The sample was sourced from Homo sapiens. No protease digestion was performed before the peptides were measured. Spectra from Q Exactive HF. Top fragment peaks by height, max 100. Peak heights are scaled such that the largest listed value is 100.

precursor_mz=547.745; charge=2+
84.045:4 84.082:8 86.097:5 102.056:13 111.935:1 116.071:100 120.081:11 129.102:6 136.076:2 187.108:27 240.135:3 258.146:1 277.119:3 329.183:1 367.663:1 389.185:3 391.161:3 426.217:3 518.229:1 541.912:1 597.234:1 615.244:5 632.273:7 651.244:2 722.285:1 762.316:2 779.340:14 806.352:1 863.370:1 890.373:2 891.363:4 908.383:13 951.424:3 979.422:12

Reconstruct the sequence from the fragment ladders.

The precursor sits at m/z 547.745 with charge 2+, so the neutral mass is 1093.475 Da.

Start at 1.007 (a proton) and follow the b series from the N-terminus:
b2 258.146: +257.139 = tentatively E + K, or R + T, order unknown
b3 389.185: +131.039 = M
b4 518.229: +129.044 = E
b5 632.273: +114.044 = N
b6 779.340: +147.067 = F
b7 908.383: +129.043 = E
b8 979.422: +71.039 = A
Gap between the last b ion and the whole peptide (MH+, less water): 97.05 = P

That gives <257.139>MENFEAP; these steps do not settle the rest.

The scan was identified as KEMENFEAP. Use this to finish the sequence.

257.139: KE, 257.138 by calculation
Peptide mass: 1093.475 Da (calculated).

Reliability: 99%
Fragment assignments: {"y1": 116.07, "y2": 187.11, "b6": 779.34, "b7": 908.38, "immonium E": 102.06, "b8": 979.42, "immonium F": 120.08, "immonium K-NH3": 84.08, "b5": 632.27, "b5-NH3": 615.24, "immonium E-H2O": 84.05, "b7-NH3": 891.36, "b3": 389.19, "b2-H2O": 240.14, "FE internal": 277.12, "ENF internal": 391.16, "a8": 951.42, "b6-NH3": 762.32, "b7-H2O": 890.37, "b2": 258.15, "b4": 518.23}